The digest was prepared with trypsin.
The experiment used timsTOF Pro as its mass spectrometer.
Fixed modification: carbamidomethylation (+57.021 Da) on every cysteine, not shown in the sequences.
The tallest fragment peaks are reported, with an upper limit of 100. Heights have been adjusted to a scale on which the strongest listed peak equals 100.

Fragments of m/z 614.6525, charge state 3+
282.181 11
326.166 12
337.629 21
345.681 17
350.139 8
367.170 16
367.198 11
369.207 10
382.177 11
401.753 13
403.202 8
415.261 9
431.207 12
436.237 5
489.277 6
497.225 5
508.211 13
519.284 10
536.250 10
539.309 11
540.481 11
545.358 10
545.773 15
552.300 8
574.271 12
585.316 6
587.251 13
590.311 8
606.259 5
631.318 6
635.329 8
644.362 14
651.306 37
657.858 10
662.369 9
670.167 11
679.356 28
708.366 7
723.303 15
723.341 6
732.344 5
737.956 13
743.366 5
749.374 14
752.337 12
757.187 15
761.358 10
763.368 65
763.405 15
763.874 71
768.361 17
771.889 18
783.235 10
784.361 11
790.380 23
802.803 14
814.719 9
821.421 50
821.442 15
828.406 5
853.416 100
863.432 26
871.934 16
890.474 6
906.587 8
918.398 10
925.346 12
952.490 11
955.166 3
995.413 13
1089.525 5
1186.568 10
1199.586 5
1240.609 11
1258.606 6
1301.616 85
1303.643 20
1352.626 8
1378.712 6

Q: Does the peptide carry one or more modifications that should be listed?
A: Modifications to report: none.

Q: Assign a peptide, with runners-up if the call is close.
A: VTVQLPDHVSSGATQFR
Reliability: 99%

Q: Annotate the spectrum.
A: 679.356: y6 | 853.416: y8 | 952.490: y9 | 1089.525: y10 | 1301.616: y12 | 651.306: y12(2+) | 771.889: y14(2+) | 821.421: y15(2+) | 871.934: y16(2+) | 890.474: b8 | 1186.568: y11-18 | 763.368: y14-17(2+) | 863.432: y16-17(2+) | 282.181: b3-18 | 536.250: int PDHVS | 763.874: y14-17(2+) M+1

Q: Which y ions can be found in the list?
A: y6, y8, y9, y10, y12, y14, y15 and y16.